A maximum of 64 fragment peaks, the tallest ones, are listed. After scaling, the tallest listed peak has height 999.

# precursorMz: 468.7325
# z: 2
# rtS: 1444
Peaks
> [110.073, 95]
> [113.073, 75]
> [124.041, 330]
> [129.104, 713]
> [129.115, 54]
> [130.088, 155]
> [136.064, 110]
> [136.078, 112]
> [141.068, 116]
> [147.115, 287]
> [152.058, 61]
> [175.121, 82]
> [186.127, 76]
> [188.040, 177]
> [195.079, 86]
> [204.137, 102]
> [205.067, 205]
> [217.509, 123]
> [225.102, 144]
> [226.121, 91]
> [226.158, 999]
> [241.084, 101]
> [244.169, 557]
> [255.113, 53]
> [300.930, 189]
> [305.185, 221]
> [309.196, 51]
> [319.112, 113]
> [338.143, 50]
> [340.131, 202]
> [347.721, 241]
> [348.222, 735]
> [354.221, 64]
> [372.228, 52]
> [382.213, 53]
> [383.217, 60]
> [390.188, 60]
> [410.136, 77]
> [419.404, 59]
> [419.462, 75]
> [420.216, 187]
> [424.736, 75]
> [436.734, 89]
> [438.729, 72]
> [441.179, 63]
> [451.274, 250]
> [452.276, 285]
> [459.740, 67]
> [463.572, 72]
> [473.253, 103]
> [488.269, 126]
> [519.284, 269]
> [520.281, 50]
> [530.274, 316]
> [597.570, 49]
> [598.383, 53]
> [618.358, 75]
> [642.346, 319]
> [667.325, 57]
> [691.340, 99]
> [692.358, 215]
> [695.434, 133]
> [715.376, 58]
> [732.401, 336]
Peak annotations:
mz,ion
129.104,y(1)-H2O
732.401,y(7)
147.115,y(1)
519.284,y(5)
305.185,y(3)
205.067,b(2)
420.216,y(4)
130.088,y(1)-NH3
141.068,b(2)-CH4SO
319.112,b(3)
204.137,y(2)
436.734,p-CH4SO++
186.127,y(2)-H2O
618.358,y(6)
715.376,y(7)-NH3
255.113,b(3)-CH4SO
Likeliest peptide: GM[Oxidation]NVVDTGK
Posterior probability: 99%
Elemental formula: C37H65N11O15S; Theoretical neutral mass: 935.4382 Da; Precursor mass error: +13.0 ppm; Intensity explained: 29%; Bond coverage: 7 of 8; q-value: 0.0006; From protein: ATP synthase subunit beta (atpD, A0AAW8R8P2); Protein's organism: Carnobacterium divergens; Order not fixed by the main ion series: G1-M2
Further peaks fit a co-eluting peptide: RPYAPGPHGPNSR/3 at m/z 469.25, with y(1) 175.121, y(4) 473.253, b(4) 488.269, y(5) 530.274, b(6) 642.346

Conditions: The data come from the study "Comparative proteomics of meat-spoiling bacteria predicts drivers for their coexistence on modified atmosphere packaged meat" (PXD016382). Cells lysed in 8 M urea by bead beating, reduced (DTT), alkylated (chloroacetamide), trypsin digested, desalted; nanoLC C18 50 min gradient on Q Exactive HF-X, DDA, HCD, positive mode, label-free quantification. Recorded for this sample: material: bacterial cells; medium: meat simulation medium; time: exponential growth phase. enzyme=trypsin. Acquired on Q Exactive HF-X with HCD.